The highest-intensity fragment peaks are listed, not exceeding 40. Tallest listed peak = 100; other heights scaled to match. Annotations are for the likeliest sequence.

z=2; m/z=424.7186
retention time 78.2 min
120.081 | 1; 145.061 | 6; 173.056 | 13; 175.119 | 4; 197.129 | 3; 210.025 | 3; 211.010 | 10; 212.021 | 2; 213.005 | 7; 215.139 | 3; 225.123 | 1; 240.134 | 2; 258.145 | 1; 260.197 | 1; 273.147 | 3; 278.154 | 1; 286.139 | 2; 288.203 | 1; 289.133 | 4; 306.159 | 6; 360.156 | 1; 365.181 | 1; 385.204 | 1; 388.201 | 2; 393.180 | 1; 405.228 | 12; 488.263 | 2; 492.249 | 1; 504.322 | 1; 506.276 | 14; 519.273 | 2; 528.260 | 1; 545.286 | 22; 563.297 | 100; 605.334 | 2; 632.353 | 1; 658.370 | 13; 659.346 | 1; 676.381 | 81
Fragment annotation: 175.119: y1 | 306.159: y2 | 405.228: y3 | 506.276: y4 | 563.297: y5 | 676.381: y6 | 173.056: b1 | 286.139: b2 | 289.133: y2-NH3 | 388.201: y3-NH3 | 488.263: y4-H2O | 545.286: y5-H2O | 273.147: y5-H2O++ | 658.370: y6-H2O | 145.061: a1 | 258.145: a2
Likeliest peptide: [Carbamyl]-ELGTVMR (confidence 0.90)
Formula: C34H61N11O12S; Explained intensity: 85%; Backbone bonds with an ion: 6 of 6; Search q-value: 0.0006; Observed mass: 847.423 Da

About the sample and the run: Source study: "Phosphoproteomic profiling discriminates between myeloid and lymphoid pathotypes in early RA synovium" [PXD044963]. The sample was obtained from Homo sapiens. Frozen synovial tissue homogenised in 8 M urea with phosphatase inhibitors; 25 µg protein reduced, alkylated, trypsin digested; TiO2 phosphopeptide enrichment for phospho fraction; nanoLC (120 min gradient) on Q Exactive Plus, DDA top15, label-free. The digesting enzyme was trypsin.